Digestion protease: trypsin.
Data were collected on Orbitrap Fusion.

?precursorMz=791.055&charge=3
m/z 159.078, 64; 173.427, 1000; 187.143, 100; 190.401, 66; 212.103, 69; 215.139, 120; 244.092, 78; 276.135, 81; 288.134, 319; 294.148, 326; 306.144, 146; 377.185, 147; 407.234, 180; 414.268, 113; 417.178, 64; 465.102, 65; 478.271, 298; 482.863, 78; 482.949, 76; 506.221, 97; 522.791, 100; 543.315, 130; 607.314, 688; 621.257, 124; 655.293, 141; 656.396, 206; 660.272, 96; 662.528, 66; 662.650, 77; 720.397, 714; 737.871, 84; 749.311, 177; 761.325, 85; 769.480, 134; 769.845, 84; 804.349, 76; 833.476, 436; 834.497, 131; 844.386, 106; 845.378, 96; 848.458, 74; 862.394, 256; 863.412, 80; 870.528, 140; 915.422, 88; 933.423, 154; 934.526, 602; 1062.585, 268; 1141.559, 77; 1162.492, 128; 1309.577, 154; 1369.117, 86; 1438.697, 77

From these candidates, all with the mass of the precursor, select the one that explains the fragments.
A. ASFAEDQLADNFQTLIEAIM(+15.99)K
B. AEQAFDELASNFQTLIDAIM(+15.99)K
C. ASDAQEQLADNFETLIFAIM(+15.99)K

ASFAEDQLADNFQTLIEAIM(+15.99)K (A). Matching b and y ions: 19 for A, 3 for B and 4 for C.

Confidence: firm
Marked peaks:
159.078  b2
187.143  TL-CO internal
215.139  TL internal
244.092  DQ internal
276.135  y2-H2O
288.134  b3-H2O
294.148  y2
306.144  b3
377.185  b4
407.234  y3
414.268  y4-CH4SO
478.271  y4
506.221  b5
522.791  y9-H2O++
543.315  y5-CH4SO
607.314  y5
621.257  b6
656.396  y6-CH4SO
720.397  y6
749.311  b7
769.480  y7-CH4SO
833.476  y7
844.386  b8-H2O
845.378  b8-NH3
862.394  b8
870.528  y8-CH4SO
915.422  b9-H2O
933.423  b9
934.526  y8
1062.585  y9
1141.559  y20-H2O++
1162.492  b11
1309.577  b12
1438.697  y12